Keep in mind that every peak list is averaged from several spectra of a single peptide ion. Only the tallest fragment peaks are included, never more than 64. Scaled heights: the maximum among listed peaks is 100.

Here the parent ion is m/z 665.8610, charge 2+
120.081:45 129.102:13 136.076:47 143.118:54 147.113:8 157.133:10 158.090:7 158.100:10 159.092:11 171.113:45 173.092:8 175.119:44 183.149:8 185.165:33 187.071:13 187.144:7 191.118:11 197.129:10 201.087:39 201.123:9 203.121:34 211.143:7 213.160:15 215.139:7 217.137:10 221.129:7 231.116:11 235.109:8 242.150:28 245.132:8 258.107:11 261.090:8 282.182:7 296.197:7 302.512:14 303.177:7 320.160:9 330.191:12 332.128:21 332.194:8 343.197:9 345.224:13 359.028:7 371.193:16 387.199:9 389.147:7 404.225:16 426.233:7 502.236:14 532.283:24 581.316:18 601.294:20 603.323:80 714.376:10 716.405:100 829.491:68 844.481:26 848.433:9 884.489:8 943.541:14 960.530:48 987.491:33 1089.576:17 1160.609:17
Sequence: GIAEMIIAQTQR (99%)
Modifications: none
Chemical formula: C56H99N17O18S
Theoretical neutral mass: 1329.7075 Da
Explained intensity: 55%
Bonds covered: 10 of 11
Residues the ladder does not order: G1-I2
Peak identities: 143.118 = a2 | 158.090 = y1-NH3 | 171.113 = b2 | 173.092 = AE-CO internal | 175.119 = y1 | 201.087 = AE internal | 217.137 = MI-CO internal | 242.150 = b3 | 245.132 = MI internal | 261.090 = EM internal | 303.177 = y2 | 332.128 = AEM internal | 343.197 = a4 | 371.193 = b4 | 387.199 = y3-NH3 | 404.225 = y3 | 502.236 = b5 | 532.283 = y4 | 603.323 = y5 | 716.405 = y6 | 829.491 = y7 | 960.530 = y8 | 1089.576 = y9 | 1160.609 = y10

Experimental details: Material from Escherichia coli was analysed. Note that fragmentation was by HCD.